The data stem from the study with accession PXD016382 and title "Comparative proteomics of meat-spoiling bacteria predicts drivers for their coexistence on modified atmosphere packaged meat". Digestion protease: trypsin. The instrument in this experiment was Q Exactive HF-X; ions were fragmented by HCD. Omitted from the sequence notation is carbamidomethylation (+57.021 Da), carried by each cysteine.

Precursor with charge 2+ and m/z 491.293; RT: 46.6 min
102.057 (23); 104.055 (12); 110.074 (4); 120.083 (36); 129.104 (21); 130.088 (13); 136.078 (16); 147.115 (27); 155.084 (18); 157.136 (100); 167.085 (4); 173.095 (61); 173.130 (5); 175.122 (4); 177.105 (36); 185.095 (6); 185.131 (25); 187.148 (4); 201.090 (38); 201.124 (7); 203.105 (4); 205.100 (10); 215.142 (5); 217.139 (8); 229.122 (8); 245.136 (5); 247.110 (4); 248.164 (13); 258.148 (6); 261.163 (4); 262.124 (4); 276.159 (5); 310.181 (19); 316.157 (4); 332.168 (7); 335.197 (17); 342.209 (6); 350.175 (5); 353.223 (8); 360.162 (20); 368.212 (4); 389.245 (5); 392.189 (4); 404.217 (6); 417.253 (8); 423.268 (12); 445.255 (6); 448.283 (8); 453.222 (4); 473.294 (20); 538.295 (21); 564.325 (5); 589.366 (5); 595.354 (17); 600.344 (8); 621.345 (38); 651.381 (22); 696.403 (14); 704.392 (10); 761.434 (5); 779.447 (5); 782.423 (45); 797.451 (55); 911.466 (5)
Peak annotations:
  147.115 y1+ +K
  248.164 y2+ +T
  335.197 y3+ +S
  448.283 y4+ +L
  595.354 y5+ +F
  696.403 y6+ +T
  797.451 y7+ +T
  185.131 b2+ +AI
  129.104 y1-H2O+
  130.088 y1-NH3+
  779.447 y7-H2O+
  157.136 a2+
  332.168 int(TTF-H2O)
  350.175 int(TTF)
  120.083 imm. F
Assignment: AITTFLSTK
Confidence in the match: confident
Explained intensity: 38%; Neutral mass: 980.571 Da; Cleavage: one end was not made by the enzyme